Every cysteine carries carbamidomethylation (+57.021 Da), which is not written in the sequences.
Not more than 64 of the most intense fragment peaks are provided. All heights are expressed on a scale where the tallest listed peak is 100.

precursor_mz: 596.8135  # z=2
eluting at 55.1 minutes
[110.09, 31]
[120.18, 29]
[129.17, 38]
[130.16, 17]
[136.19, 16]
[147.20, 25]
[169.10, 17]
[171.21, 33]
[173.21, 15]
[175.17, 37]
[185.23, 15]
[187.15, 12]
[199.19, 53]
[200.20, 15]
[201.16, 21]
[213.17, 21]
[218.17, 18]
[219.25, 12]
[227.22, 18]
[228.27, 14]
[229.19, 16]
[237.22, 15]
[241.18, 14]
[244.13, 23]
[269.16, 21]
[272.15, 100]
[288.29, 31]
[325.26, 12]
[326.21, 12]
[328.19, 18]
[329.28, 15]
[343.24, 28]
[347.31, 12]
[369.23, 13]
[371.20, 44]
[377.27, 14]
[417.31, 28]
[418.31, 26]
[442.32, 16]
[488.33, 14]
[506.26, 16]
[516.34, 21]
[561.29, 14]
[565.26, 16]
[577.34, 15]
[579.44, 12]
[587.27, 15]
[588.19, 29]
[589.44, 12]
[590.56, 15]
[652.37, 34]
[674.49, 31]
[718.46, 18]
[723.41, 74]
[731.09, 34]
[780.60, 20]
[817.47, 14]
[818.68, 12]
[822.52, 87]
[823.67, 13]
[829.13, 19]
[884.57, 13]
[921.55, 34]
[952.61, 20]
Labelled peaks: 147.20 y(1) | 218.17 y(2) | 347.31 y(3) | 418.31 y(4) | 565.26 y(5) | 652.37 y(6) | 723.41 y(7) | 822.52 y(8) | 921.55 y(9) | 173.21 b(2) | 272.15 b(3) | 371.20 b(4) | 129.17 y(1)-18 | 201.16 y(2)-17 | 244.13 a(3) | 343.24 a(4) | 442.32 a(5) | 120.18 F immonium | 823.67 y(8) 13C
Possible identities: {"GDVVVASFAEAK": "near certain"}
Molecular formula: C53H85N13O18 | Calculated monoisotopic mass: 1191.6136 Da | Error: -0.9 ppm | Backbone bonds with an ion: 10 of 11 | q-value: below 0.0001 | From protein: Uncharacterized protein (SPN3US_0074, G5DEG7) | Position in protein: 105-116 | Species: Salmonella phage | Observed mass: 1191.612 Da | Residues the ladder does not order: G1-D2

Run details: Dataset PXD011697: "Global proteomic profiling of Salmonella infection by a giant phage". In terms of species, the sample is from Salmonella phage SPN3US. The sample: material: cells; medium: M9CA medium with glucose. Proteins were subjected to digestion with trypsin. Instrument = Orbitrap Fusion Lumos. MS2 resolution: low (0.5 m/z tolerance).